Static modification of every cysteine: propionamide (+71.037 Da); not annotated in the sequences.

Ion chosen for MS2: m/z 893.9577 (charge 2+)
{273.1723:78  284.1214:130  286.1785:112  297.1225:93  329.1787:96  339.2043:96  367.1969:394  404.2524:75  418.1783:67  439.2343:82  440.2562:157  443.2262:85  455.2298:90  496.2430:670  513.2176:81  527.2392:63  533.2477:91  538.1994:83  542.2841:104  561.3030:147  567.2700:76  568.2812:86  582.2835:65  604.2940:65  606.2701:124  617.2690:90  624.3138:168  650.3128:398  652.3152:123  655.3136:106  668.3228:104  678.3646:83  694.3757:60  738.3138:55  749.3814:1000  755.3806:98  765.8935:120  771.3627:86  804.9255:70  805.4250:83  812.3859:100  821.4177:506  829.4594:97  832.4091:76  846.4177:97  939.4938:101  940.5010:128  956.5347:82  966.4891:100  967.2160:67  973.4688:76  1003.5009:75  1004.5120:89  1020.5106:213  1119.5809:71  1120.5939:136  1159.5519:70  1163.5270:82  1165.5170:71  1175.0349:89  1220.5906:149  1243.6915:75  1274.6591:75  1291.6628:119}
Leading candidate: (-17.03)-QALAEATVQAAGM(+15.99)AATGVK
Confidence: probable, 90%
Lower-ranked matches: n/a
Mods: cyclisation to pyroglutamate on the N-terminus and oxidation on M13 | Theoretical neutral mass: 1785.8931 Da | Mass error: +4.3 ppm | Matched intensity: 47% | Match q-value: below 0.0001 | Species: Homo sapiens | Observed mass: 1785.901 Da
Assigned peaks: y3-NH3 = 286.1785; int TVQ = 329.1787; a4 = 339.2043; b4 = 367.1969; y4 = 404.2524; b5 = 496.2430; b6 = 567.2700; b7-H2O = 650.3128; b7 = 668.3228; b8-H2O = 749.3814; y9 = 821.4177; b10 = 966.4891; y11 = 1020.5106; y12 = 1119.5809; y14 = 1291.6628

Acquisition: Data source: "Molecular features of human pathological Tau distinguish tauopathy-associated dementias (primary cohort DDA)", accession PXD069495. Organism(s): Homo sapiens. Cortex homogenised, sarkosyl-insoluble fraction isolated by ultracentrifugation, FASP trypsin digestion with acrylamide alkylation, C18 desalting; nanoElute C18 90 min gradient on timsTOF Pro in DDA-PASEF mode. Sample conditions: material: cerebral cortex; clinical group: chronic traumatic encephalopathy; extract: sarkosyl-insoluble fraction. Digest: trypsin. Instrument of acquisition: timsTOF Pro.